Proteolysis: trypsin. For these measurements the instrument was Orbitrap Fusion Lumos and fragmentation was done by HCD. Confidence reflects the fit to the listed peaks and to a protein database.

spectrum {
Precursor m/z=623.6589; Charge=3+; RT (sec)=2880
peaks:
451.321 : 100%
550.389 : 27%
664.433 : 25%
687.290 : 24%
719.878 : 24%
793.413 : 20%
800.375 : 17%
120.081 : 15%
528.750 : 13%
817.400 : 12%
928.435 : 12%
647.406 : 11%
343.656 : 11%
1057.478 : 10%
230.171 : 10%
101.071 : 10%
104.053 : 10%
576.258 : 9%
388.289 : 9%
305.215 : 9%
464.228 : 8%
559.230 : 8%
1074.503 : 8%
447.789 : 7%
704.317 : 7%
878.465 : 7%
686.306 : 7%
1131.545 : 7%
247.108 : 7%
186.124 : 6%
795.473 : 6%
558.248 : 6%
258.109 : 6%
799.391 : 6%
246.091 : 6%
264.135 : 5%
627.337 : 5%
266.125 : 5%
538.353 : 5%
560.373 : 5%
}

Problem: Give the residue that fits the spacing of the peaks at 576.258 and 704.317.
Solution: A gap of 128.059 fits glutamine (Q), residue mass 128.059.

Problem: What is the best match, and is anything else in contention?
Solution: QYFHQLQEMNVK[TMTpro]
P(correct): 0.99
Not ruled out: none

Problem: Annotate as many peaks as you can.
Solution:
451.321 y1+
550.389 y2+
664.433 y3+
687.290 b5-NH3+
800.375 b6-NH3+
120.081 immonium F
528.750 b8-H2O++
817.400 b6+
928.435 b7-NH3+
647.406 y3-NH3+
343.656 b5-H2O++
1057.478 b8-NH3+
101.071 a1+
104.053 immonium M
576.258 b4+
305.215 cleaved tag
464.228 b7-H2O++
559.230 b4-NH3+
1074.503 b8+
704.317 b5+
686.306 b5-H2O+
795.473 y4+
558.248 b4-H2O+
258.109 QE internal
799.391 b6-H2O+
246.091 MN internal
264.135 a2+
266.125 HQ internal

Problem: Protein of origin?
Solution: Leucine-rich PPR motif-containing protein, mitochondrial (Lrpprc, Q6PB66), residues 605 to 616.